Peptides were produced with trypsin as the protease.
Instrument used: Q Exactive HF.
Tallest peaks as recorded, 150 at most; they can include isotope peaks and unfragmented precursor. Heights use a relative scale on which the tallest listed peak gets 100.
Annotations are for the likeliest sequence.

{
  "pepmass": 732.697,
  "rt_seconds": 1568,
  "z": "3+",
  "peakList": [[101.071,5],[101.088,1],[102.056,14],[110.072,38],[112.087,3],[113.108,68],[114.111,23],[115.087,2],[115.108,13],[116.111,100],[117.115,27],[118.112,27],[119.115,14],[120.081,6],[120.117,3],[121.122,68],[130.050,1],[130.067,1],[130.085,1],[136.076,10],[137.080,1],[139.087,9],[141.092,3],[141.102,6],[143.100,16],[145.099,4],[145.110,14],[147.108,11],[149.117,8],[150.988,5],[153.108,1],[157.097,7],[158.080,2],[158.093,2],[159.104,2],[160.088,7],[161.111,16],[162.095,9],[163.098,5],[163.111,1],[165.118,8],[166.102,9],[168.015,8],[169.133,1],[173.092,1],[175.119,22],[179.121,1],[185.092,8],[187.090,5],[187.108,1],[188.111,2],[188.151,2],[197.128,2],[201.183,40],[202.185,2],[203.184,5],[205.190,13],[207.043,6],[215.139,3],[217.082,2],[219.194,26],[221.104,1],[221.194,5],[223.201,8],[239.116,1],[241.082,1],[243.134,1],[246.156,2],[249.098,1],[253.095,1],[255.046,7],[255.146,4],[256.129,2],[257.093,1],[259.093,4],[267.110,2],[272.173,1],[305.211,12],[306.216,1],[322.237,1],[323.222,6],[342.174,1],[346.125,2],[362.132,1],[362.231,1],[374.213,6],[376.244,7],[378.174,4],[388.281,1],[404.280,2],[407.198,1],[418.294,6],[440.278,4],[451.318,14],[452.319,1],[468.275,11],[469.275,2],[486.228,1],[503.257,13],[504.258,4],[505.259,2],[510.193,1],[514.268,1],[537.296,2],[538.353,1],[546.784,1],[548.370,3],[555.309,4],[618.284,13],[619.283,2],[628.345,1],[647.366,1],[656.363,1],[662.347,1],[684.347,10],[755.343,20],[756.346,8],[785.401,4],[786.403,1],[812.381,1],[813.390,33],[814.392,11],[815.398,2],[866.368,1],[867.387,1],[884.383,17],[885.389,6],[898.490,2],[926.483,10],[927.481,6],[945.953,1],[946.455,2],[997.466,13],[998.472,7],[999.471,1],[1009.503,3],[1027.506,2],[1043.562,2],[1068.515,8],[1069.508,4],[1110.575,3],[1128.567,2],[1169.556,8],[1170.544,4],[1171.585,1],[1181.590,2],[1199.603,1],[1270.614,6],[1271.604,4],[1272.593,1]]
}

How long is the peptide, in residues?
Length: 16 residues.

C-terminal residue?
Arginine, i.e. R.

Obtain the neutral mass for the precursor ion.
2195.069 Da, where the mass equals 3 times (m/z − 1.00728).

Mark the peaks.
101.071: imm. Q; 102.056: imm. E; 110.072: imm. H; 112.087: imm. R-17; 113.108: reporter ion; 114.111: reporter ion; 115.108: reporter ion; 116.111: reporter ion; 117.115: reporter ion; 118.112: reporter ion; 119.115: reporter ion; 120.117: reporter ion; 121.122: reporter ion; 136.076: imm. Y; 137.080: imm. Y M+1; 158.093: y1-17; 173.092: int(TA); 175.119: y1; 197.128: int(IT-18); 215.139: int(IT); 217.082: int(SE); 239.116: int(EH-28); 241.082: int(EE-18); 243.134: int(EI); 246.156: y2; 249.098: int(EH-18); 253.095: int(HD); 259.093: int(EE); 267.110: int(EH); 305.211: intact tag; 306.216: intact tag M+1; 346.125: int(SEE); 374.213: y3; 378.174: y6(2+); 440.278: a1; 468.275: b1; 469.275: b1 M+1; 486.228: y4-17; 503.257: y4; 504.258: y4 M+1; 505.259: y4 M+2; 510.193: int(HDEQ); 537.296: b2-18; 555.309: b2; 618.284: y5; 619.283: y5 M+1; 656.363: a3; 684.347: b3; 755.343: y6; 756.346: y6 M+1; 785.401: a4; 786.403: a4 M+1; 812.381: y14-18(2+); 813.390: b4; 814.392: b4 M+1; 815.398: b4 M+2; 866.368: y7-18; 884.383: y7; 885.389: y7 M+1; 926.483: b5; 927.481: b5 M+1; 997.466: y8; 998.472: y8 M+1; 999.471: y8 M+2; 1009.503: b6-18; 1068.515: y9; 1110.575: b7-18; 1128.567: b7; 1169.556: y10; 1181.590: b8-18; 1199.603: b8; 1270.614: y11

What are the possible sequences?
{"[iTRAQ8plex]-YSEEITTALEHDEQAR": 0.99}

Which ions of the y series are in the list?
y1, y2, y3, y4, y5, y6, y7, y8, y9, y10 and y11.

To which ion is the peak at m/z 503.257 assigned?
The ion y4 accounts for m/z 503.257: the last 4 residues (EQAR), charge 1+.

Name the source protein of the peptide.
Plexin-A2 (A0A3Q1EZN2), residues 1874 to 1889 (not unique: other genes encoding it, 1).

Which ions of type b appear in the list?
b1, b2, b3, b4, b5, b7 and b8.